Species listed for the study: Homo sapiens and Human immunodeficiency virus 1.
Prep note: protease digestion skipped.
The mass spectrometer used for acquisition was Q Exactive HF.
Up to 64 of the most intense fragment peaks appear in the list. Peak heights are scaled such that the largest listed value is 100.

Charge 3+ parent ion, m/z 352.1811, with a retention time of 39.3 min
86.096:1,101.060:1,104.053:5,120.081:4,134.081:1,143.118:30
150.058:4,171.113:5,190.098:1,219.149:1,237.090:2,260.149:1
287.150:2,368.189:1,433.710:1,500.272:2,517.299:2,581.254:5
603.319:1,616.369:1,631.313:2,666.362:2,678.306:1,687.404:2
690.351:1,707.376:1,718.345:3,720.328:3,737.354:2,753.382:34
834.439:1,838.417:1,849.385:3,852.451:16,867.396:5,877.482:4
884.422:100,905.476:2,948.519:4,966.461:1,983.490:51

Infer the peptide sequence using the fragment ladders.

The precursor ion (m/z 352.1811, charge 3+) has a neutral mass of 1053.521 Da.

y fragments, read from the C-terminus, starting with one water and one proton (19.018):
y1 150.058: +131.040 = M
y2 237.090: +87.032 = S
y? 581.254: +344.164 = residues not identified by this step
y? 737.354: +156.100 = R
y? 884.422: +147.068 = F
y? 983.490: +99.068 = V
The last y ion falls 71.04 short of MH+, which corresponds to A

Here is the b series, read from the N-terminus and starting from a proton (1.007):
b2 171.113: +170.106 = a gap that may be A + V, or G + L/I (this step gives no order)
b? 687.404: +516.291 = residues not identified by this step
b? 905.476: +218.072 = a gap that may be A + M(+15.99), or M + S (this step gives no order)
What is left from the last b ion to MH+ less water: 131.04 = M

Joining the ladders at b 687.404 and y 581.254: 213.12 = a gap that may be G + R, or N + V (this step gives no order)
Joining the ladders at b 687.404 and y 237.090: 131.04 = M

These steps get as far as AVFR(213.12 Da)MSM, leaving the gaps open.

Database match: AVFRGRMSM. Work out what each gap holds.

213.12 Da is GR, whose residues add up to 213.123.
The peptide's calculated mass is 1053.521 Da.

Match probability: 99%
Peaks accounted for:
104.053	immonium M
120.081	immonium F
143.118	a2
150.058	y1
171.113	b2
237.090	y2
433.710	y7-H2O++
517.299	internal FRGR
581.254	y5
687.404	b6
720.328	y6-NH3
737.354	y6
867.396	y7-NH3
877.482	a8
884.422	y7
905.476	b8
966.461	y8-NH3
983.490	y8